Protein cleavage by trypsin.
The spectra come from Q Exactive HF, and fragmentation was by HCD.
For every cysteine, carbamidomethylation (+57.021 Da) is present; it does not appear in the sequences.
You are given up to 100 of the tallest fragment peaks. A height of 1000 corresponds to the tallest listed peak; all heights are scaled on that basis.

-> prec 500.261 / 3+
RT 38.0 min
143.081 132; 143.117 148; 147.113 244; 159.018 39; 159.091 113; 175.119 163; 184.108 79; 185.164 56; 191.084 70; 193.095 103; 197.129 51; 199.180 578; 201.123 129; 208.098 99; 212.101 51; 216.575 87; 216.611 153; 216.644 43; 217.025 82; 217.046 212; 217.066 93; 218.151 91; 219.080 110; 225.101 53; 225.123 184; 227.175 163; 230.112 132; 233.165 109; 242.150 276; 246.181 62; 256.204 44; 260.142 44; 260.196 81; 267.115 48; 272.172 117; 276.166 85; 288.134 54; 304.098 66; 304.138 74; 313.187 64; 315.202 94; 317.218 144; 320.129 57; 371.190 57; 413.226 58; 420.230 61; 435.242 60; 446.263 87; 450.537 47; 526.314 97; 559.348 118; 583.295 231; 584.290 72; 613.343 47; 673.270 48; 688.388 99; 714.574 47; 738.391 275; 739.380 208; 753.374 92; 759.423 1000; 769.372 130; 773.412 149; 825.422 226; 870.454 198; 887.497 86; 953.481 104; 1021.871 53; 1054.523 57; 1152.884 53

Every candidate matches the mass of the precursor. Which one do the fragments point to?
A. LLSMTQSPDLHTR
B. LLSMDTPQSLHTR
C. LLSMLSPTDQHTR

The peptide is LLSMTQSPDLHTR (A). Matched ions (b and y): 9 for A, 7 for B and 5 for C.

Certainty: almost certain
Annotated peaks: y1 175.12 | a2 199.18 | b2 227.18 | y2 276.17 | int SMT 320.13 | y3 413.23 | y4 526.31 | y10-H2O²⁺ 584.29 | y6 738.39 | y7 825.42 | y8 953.48 | y9 1054.52
Further peaks fit a co-eluting peptide: LQAEIEGLK (2+, m/z 500.79): y1 147.11 | b2 242.15 | y2 260.20 | b3 313.19 | y3 317.22 | y4 446.26 | y5 559.35 | y6 688.39 | y7 759.42